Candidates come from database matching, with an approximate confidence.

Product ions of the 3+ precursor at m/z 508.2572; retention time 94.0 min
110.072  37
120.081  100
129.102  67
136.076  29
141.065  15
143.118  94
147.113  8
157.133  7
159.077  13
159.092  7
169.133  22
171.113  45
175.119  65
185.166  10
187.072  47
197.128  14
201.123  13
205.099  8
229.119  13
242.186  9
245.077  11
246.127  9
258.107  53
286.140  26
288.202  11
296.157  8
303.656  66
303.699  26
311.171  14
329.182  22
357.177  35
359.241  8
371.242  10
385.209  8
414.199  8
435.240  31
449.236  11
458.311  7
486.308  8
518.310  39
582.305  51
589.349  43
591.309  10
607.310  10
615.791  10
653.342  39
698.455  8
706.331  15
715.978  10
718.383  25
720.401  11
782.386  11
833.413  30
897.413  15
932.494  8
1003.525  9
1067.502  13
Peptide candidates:
* ADAVVGLDEAFM(+15.99)LR: 0.99
PTMs: oxidation on M12
Calculated mass: 1521.7497 Da
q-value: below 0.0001
Source protein: phosphoenolpyruvate carboxykinase (ATP) (IGS65_001645, A0AAX1K3W5)
Position in protein: 123-136
Neutral mass: 1521.750 Da
Stretches of unproven order: A1-D2, V5-L7
Peak annotations:
Imm-F 120.081
a(2)+ 159.077
y(1)+ 175.119
b(2)+ 187.072
b(3)+ 258.107
int. DAV 286.140
y(2)+ 288.202
a(4)+ 329.182
b(4)+ 357.177
y(3)-CH4SO+ 371.242
int. DAVV 385.209
y(3)+ 435.240
y(4)-CH4SO+ 518.310
y(4)+ 582.305
y(5)-CH4SO+ 589.349
y(5)+ 653.342
y(6)-CH4SO+ 718.383
y(6)+ 782.386
y(7)-CH4SO+ 833.413
y(7)+ 897.413
y(9)-CH4SO+ 1003.525

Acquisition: Sample: Streptococcus mutans serotype C. Sample details: material: cytoplasmic membrane; medium: Terleckyj defined medium; genotype: wild type. Protease: trypsin. Recorded on Q Exactive HF.